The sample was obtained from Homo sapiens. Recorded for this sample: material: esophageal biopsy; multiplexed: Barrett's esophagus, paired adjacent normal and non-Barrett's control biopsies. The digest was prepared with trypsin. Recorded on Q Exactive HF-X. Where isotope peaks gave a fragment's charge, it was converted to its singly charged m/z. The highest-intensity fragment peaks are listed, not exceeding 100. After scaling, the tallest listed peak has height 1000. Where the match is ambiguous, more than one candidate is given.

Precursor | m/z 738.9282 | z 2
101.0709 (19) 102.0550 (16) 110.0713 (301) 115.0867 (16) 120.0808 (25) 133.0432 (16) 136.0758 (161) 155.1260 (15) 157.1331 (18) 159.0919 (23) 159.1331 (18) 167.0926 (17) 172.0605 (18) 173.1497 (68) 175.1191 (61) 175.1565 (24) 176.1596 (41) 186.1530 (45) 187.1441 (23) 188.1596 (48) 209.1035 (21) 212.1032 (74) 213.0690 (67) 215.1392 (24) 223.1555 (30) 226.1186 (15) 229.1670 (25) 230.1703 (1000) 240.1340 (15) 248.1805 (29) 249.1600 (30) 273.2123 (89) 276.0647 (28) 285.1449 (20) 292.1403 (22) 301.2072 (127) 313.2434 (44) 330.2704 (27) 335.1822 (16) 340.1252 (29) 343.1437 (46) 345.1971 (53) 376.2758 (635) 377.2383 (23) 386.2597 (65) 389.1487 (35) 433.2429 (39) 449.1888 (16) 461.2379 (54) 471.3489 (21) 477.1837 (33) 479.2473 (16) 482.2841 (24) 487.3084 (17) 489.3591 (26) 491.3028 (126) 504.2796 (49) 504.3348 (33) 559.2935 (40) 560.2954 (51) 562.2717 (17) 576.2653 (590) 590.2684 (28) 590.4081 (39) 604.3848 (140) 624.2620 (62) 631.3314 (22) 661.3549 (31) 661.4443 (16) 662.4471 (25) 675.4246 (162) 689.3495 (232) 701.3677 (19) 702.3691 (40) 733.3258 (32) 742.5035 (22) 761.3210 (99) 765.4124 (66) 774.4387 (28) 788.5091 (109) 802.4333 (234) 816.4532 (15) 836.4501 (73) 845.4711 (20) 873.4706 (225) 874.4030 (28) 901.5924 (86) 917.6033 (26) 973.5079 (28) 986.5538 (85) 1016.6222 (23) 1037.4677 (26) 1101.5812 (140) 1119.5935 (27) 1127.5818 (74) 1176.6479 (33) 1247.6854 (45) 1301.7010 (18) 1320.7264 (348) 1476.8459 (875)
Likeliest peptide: [+229.1629]-AC[+57.0215]DILAIDK[+229.1629] (0.99)
Monoisotopic mass: 1475.8423 Da
Bond coverage: 8 of 8
Source protein: DNA fragmentation factor subunit alpha (DFFA, O00273)
Protein's organism: Homo sapiens
Neutral mass: 1475.842 Da
Residues the ladder does not order: none
Peak assignments: y_1 (376.2758), y_2 (491.3028), y_3 (604.3848), y_4 (675.4246), y_5 (788.5091), y_6 (901.5924), y_7 (1016.6222), y_8 (1176.6479), b_1 (301.2072), b_2 (461.2379), b_3 (576.2653), b_4 (689.3495), b_5 (802.4333), b_6 (873.4706), b_7 (986.5538), b_8 (1101.5812), a_1 (273.2123), a_2 (433.2429), a_4 (661.3549), a_5 (774.4387), a_6 (845.4711), precursor (1476.8459), C[+57.0215]DI internal (389.1487), Imm-C(cam) (133.0432), whole tag (230.1703)